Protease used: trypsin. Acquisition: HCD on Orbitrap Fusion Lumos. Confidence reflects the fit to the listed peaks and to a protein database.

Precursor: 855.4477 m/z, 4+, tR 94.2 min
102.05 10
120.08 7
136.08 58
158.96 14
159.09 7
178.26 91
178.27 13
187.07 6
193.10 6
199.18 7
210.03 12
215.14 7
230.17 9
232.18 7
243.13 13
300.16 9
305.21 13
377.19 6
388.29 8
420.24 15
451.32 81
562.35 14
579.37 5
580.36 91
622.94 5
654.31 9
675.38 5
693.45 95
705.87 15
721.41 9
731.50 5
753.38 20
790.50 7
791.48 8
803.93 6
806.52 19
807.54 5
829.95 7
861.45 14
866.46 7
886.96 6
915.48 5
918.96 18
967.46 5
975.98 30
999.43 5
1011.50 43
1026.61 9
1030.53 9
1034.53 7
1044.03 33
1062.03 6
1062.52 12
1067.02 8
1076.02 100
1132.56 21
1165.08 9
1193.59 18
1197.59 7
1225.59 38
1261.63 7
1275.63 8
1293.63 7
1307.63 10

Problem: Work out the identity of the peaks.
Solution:
- E immonium, 102.05
- Y immonium, 136.08
- W immonium, 159.09
- internal EG, 187.07
- internal LT, 215.14
- internal EI, 243.13
- internal IEG, 300.16
- whole tag, 305.21
- b1, 420.24
- y1, 451.32
- y2-H2O, 562.35
- y2, 580.36
- b3, 654.31
- y3, 693.45
- b9 2+, 705.87
- b4, 753.38
- b11 2+, 803.93
- y4, 806.52
- b12 2+, 861.45
- b5, 866.46
- b13 2+, 918.96
- b15-NH3 2+, 967.46
- b15 2+, 975.98
- b16 2+, 1011.50
- y6, 1026.61
- b17-H2O 2+, 1067.02
- b17 2+, 1076.02
- b18 2+, 1132.56
- b20 2+, 1225.59

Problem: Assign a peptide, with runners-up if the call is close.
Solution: [+304.2071]-DSM[+15.9949]VLTWTRPVDDGGAEIEGYILEK[+304.2071] (very high)

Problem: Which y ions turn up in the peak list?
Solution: y1, y2, y3, y4 and y6.

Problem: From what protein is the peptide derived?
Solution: Titin (Ttn, A2ASS6), residues 26705 to 26729.

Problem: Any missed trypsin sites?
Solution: Missed sites: 0.

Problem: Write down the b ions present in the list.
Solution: b1, b3, b4, b5, b9, b11, b12, b13, b15, b16, b17, b18 and b20.